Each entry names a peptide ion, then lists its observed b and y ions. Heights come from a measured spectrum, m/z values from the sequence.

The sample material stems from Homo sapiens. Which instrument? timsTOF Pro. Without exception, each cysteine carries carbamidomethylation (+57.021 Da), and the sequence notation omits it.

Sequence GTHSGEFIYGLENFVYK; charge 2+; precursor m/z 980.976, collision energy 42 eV
296.135 71 b3
310.176 100 y2
383.167 58 b4
409.245 64 y3
569.231 29 b6
670.356 73 y5
716.300 32 b7
799.398 69 y6
829.384 49 b8
969.504 41 y8
992.447 96 b9
1132.567 42 y9

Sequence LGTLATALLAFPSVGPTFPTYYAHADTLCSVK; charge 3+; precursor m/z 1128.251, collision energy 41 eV
385.245 34 b4
456.282 33 b5
493.244 37 y4
515.753 33 y9(2+)
557.329 24 b6
628.366 27 b7
741.451 27 b8
822.403 20 y7
854.535 50 b9
893.440 40 y8
925.572 7 b10
985.969 37 y17(2+)
1014.480 36 y18(2+)
1030.499 24 y9
1072.640 28 b11
1156.057 100 y21(2+)
1229.591 55 y22(2+)
1265.110 44 y23(2+)
1321.652 37 y24(2+)
1378.194 10 y25(2+)
1413.712 27 y26(2+)
1464.236 33 y27(2+)

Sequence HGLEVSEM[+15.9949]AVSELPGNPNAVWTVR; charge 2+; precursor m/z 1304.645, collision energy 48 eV
375.235 70 y3
536.283 100 b5
561.314 46 y4
660.383 57 y5
752.357 30 b7
942.516 77 y8
970.430 75 b9
1069.498 65 b10
1210.633 81 y11
1398.657 19 b13

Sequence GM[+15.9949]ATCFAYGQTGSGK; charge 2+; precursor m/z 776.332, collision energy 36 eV
205.064 22 b2
276.101 48 b3
291.166 32 y3
348.188 82 y4
377.149 38 b4
449.235 43 y5
537.180 30 b5
577.294 25 y6
634.315 86 y7
684.248 17 b6
755.285 26 b7
797.379 100 y8
868.416 68 y9
918.348 21 b8
975.370 5 b9
1015.484 27 y10
1103.428 4 b10
1175.515 48 y11
1204.476 5 b11
1276.563 25 y12
1347.600 10 y13